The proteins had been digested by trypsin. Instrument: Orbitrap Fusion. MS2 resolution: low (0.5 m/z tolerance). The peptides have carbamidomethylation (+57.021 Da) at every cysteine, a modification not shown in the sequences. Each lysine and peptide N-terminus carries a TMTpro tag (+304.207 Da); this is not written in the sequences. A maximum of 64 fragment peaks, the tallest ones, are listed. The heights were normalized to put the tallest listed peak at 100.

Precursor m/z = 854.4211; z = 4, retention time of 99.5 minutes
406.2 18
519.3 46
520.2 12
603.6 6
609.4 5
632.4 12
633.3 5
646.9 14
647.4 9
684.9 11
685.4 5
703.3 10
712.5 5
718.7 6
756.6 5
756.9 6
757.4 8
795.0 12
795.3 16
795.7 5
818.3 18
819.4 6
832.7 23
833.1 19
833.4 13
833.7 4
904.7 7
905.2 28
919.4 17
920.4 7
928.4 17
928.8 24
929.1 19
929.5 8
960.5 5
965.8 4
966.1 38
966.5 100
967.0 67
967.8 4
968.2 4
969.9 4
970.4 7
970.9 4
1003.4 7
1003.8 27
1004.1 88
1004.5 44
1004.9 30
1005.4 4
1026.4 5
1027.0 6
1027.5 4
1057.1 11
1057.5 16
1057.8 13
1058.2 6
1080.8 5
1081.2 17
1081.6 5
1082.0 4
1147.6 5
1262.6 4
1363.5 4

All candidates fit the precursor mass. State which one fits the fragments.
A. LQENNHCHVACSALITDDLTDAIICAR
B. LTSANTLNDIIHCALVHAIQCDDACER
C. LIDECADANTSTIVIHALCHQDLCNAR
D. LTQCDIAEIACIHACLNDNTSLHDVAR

A. Matched b and y fragment ions: 25 for A, 6 for B, 11 for C and 6 for D.

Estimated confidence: firm, 99%
Assignments:
* 406.2 = y3
* 519.3 = y4
* 520.2 = y4 M+1
* 632.4 = y5
* 633.3 = y5 M+1
* 647.4 = a3
* 684.9 = b15+++
* 685.4 = y6-H2O
* 703.3 = y6
* 795.3 = y14++ or b18+++
* 818.3 = y7
* 819.4 = y7 M+1
* 833.1 = b19+++
* 919.4 = y8
* 920.4 = y8 M+1
* 928.8 = b22+++
* 966.5 = b23+++
* 969.9 = b14++
* 1004.1 = b24+++
* 1026.4 = b15++
* 1057.5 = b25+++
* 1081.2 = b26+++
* 1147.6 = y10
* 1262.6 = y11